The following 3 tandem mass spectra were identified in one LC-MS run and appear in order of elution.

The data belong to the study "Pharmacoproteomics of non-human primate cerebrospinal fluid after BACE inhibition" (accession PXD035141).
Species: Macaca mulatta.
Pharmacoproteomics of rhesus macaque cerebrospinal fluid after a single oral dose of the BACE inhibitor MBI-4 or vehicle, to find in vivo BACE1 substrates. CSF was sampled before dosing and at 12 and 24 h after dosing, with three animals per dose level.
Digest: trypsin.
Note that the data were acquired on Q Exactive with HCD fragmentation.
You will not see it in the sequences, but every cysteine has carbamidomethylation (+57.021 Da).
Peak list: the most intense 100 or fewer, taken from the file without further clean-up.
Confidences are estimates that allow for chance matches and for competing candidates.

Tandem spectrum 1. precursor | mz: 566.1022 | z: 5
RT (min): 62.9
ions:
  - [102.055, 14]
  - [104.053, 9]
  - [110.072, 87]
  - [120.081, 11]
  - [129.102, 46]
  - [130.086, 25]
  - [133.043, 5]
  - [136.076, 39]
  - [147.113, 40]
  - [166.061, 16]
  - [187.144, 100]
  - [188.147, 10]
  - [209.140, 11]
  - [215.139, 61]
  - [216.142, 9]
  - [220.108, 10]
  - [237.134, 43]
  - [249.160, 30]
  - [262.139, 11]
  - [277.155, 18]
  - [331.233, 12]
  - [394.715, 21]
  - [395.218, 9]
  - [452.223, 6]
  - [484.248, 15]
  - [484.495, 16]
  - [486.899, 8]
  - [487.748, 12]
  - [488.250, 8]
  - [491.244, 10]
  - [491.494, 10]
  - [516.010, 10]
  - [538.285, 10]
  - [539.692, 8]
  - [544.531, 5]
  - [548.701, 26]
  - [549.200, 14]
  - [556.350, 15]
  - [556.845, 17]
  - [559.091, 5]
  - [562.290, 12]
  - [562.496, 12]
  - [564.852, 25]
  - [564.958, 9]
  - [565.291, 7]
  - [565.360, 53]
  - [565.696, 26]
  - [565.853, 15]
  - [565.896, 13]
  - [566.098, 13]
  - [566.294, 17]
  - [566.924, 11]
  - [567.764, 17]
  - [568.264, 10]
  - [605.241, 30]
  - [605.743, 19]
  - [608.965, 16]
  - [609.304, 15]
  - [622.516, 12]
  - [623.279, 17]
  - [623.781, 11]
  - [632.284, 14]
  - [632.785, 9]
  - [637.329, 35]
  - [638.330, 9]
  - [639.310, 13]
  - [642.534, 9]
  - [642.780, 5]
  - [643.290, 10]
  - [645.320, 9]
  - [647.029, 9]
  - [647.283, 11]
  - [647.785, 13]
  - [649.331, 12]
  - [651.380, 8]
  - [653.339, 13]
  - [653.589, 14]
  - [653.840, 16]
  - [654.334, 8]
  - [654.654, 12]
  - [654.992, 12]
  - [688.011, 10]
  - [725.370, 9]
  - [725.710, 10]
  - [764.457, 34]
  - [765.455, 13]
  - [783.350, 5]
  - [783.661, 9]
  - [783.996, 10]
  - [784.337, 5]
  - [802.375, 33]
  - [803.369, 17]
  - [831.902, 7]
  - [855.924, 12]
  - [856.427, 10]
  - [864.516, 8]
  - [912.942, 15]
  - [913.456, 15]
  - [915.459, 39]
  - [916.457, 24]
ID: TLERSNHVSRTEVSNNHVLIYLDK isolated at M+2 - 0.98
Modifications: none
Order not shown by the fragments: T1-L2, E3-N15, Y21-L22
Fragment assignments: 102.055 = imm E | 110.072 = imm H | 129.102 = y1-H2O | 130.086 = y1-NH3 | 136.076 = imm Y | 147.113 = y1 | 187.144 = a2 | 188.147 = a2 13C | 215.139 = b2 | 216.142 = b2 13C | 262.139 = y2 | 538.285 = y4 | 562.290 = parent-NH3 5+ | 565.696 = parent 5+ | 565.896 = parent 5+ 13C | 566.098 = parent 5+ 13C2 | 566.294 = parent 5+ 13C3 | 608.965 = b16 3+ | 609.304 = b16 3+ 13C | 651.380 = y5 | 654.654 = b17 3+ | 654.992 = b17 3+ 13C | 725.370 = b19 3+ | 725.710 = b19 3+ 13C | 764.457 = y6 | 765.455 = y6 13C | 855.924 = b15 2+ | 856.427 = b15 2+ 13C | 912.942 = b16 2+

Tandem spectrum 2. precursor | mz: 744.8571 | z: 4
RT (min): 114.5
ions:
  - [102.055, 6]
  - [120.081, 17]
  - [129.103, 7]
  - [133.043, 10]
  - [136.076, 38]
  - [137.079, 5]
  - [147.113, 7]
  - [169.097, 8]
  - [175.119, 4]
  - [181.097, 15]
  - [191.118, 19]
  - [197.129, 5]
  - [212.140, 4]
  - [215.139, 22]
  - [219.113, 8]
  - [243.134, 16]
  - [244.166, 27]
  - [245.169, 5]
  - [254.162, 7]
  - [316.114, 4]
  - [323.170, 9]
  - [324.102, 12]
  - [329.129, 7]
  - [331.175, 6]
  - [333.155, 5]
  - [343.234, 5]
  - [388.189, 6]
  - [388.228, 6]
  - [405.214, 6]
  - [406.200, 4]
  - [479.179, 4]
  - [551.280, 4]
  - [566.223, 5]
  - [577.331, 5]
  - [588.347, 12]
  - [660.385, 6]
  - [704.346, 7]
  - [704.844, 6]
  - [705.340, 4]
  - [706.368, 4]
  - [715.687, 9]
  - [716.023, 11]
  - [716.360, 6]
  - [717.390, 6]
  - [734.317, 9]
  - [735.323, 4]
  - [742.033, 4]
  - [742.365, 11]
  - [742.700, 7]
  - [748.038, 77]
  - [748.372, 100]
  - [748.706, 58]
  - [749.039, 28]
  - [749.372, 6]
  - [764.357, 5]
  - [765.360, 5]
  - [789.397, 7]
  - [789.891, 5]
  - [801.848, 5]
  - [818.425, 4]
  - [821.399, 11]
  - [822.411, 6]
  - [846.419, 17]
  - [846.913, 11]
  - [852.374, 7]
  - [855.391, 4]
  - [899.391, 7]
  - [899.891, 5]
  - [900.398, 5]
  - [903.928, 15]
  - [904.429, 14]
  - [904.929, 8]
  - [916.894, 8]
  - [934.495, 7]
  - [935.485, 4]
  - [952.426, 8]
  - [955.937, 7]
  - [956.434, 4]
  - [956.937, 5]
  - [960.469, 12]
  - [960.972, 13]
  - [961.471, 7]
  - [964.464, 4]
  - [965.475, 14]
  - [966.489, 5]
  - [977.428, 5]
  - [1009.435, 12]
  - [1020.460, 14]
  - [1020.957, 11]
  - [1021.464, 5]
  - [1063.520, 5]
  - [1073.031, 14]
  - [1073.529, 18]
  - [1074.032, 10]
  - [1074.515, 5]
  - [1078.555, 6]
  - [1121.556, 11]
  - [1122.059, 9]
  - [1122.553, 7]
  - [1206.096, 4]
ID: EIYCPAPPQIDNGIIQGEREHYGYR isolated at M+1 - 0.99
Modifications: only the fixed ones
Order not shown by the fragments: E1-I2, P5-A6, P8-Q9, G13-I14, I15-Y24
Fragment assignments: 102.055 = a1 | 133.043 = imm C(cam) | 136.076 = imm Y | 137.079 = imm Y 13C | 175.119 = y1 | 215.139 = a2 | 243.134 = b2 | 323.170 = int. PPQ | 329.129 = int. CPA | 388.189 = b3-H2O | 406.200 = b3 | 551.280 = int. PPQID | 566.223 = b4 | 704.346 = y11 2+ | 704.844 = y11 2+ 13C | 705.340 = y11 2+ 13C2 | 715.687 = y18 3+ | 716.023 = y18 3+ 13C | 716.360 = y18 3+ 13C2 | 734.317 = b6 | 735.323 = b6 13C | 748.038 = y19 3+ | 748.372 = y19 3+ 13C | 748.706 = y19 3+ 13C2 | 749.039 = y19 3+ 13C3 | 789.397 = y13 2+ | 846.419 = y14 2+ | 903.928 = y15 2+ | 904.429 = y15 2+ 13C | 904.929 = y15 2+ 13C2 | 960.469 = y16 2+ | 960.972 = y16 2+ 13C | 961.471 = y16 2+ 13C2 | 1073.031 = y18 2+ | 1073.529 = y18 2+ 13C | 1074.032 = y18 2+ 13C2 | 1121.556 = y19 2+ | 1122.059 = y19 2+ 13C | 1122.553 = y19 2+ 13C2

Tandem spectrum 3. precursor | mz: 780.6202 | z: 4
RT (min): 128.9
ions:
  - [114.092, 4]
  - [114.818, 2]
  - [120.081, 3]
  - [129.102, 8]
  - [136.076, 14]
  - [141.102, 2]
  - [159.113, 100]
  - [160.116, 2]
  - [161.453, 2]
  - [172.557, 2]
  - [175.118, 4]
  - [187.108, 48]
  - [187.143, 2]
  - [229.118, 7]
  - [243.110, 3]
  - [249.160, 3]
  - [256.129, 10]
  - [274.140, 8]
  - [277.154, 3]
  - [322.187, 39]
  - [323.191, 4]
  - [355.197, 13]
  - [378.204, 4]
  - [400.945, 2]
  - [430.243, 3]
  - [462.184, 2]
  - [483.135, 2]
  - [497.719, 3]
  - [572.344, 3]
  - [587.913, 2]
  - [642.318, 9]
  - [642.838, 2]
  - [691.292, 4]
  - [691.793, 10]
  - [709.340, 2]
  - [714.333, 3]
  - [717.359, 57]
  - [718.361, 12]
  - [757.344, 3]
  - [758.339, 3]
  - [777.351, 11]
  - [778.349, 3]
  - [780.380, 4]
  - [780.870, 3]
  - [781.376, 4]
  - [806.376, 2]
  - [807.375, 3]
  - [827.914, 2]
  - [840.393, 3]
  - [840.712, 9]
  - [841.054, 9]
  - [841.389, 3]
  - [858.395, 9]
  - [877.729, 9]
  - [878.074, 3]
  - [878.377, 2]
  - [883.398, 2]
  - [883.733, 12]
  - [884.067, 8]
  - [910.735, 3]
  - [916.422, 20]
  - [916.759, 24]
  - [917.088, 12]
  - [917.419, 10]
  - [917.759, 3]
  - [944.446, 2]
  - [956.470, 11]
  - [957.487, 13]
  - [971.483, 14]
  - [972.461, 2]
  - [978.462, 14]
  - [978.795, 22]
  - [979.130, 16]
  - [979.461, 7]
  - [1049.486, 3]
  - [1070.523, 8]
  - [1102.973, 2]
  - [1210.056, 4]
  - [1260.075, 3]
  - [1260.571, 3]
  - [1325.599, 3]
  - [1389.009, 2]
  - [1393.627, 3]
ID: SVSVVETDYDHYALLYSQGSKGPGEDFR - 0.90
Modifications: none
Cleavage: one end was not made by the enzyme
Order not shown by the fragments: S1-V2, T7-Y9, D10-L15, Y16-Q18, G19-K21, G22-D26
Fragment assignments: 120.081 = imm F | 136.076 = imm Y | 159.113 = a2 | 160.116 = a2 13C | 175.118 = y1 | 187.108 = b2 | 229.118 = int. VE | 249.160 = int. LY-CO | 256.129 = b3-H2O | 274.140 = b3 | 277.154 = int. LY | 322.187 = y2 | 323.191 = y2 13C | 355.197 = b4-H2O | 714.333 = y13 2+ | 777.351 = y7 | 778.349 = y7 13C | 840.393 = y22 3+ | 883.398 = y23 3+ | 916.422 = y24 3+ | 916.759 = y24 3+ 13C | 917.088 = y24 3+ 13C2 | 917.419 = y24 3+ 13C3 | 978.462 = y26 3+ | 978.795 = y26 3+ 13C | 979.130 = y26 3+ 13C2 | 979.461 = y26 3+ 13C3 | 1049.486 = y10 | 1070.523 = y19 2+ | 1260.075 = y22 2+ | 1260.571 = y22 2+ 13C